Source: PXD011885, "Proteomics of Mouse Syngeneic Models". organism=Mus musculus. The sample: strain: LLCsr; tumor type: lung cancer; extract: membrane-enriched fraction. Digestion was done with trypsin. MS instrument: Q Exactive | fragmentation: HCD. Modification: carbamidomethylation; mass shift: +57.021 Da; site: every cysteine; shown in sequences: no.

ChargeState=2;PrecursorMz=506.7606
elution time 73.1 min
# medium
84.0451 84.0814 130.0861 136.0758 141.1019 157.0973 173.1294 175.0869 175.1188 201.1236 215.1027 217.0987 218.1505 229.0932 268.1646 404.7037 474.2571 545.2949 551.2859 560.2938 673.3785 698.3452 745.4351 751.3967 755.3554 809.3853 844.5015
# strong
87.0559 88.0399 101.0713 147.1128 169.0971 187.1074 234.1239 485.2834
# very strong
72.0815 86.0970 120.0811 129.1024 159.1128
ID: SVQFDAFAK [99%]
Calculated monoisotopic mass: 1011.5025 Da
Precursor error: +4.0 ppm
Share of listed intensity explained: 56%
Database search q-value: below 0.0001
Protein match: Leucine-rich repeats and immunoglobulin-like domains protein 1 (Lrig1, P70193)
Protein's organism: Mus musculus
Order not fixed by the main ion series: S1-V2, D5-F7
Peak assignments:
y1 +K: 147.1128
y2 +A: 218.1505
y5 +DAF: 551.2859
y6 +F: 698.3452
b2 +SV: 187.1074
y1-H2O: 129.1024
y1-NH3: 130.0861
y2-NH3: 201.1236
y7-NH3: 809.3853
y7-H2O(2+): 404.7037
b2-H2O: 169.0971
a2: 159.1128
imm. V: 72.0815
imm. Q-NH3: 84.0451
imm. K-NH3: 84.0814
imm. D: 88.0399
imm. Q: 101.0713
imm. F: 120.0811